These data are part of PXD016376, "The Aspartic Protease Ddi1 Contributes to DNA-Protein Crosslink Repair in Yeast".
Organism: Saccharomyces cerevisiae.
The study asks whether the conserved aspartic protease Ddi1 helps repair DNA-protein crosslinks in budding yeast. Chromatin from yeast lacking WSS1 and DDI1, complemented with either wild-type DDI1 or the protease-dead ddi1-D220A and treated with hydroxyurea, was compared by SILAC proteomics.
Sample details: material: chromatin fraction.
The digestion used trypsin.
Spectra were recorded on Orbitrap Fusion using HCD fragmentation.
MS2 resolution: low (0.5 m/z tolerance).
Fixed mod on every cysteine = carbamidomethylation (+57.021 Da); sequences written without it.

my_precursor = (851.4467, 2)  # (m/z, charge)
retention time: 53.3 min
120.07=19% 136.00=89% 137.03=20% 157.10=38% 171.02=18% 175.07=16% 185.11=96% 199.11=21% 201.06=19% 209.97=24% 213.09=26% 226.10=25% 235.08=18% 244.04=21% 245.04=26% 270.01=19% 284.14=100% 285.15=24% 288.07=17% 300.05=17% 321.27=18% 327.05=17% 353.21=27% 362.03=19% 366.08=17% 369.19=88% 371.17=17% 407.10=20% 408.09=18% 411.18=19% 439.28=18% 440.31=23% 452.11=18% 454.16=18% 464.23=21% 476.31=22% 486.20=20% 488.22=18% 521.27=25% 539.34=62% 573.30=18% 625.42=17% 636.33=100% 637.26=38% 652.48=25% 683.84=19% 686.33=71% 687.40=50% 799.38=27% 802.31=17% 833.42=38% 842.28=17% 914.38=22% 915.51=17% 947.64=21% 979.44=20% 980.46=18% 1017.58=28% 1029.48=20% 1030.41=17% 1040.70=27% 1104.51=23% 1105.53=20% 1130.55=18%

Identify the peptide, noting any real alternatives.
1. AIVLSGGSSMYPGLPSR(+10) | 0.98

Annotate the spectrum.
mz,ion
636.33,y6
284.14,b3
185.11,y1 or b2
136.00,Y immonium
369.19,y3
539.34,y5
157.10,a2
637.26,y6 iso1
1017.58,y9
799.38,y7
521.27,y5-18
1104.51,y10
464.23,y4-18
1105.53,y10 iso1
842.28,precursor-18(2+)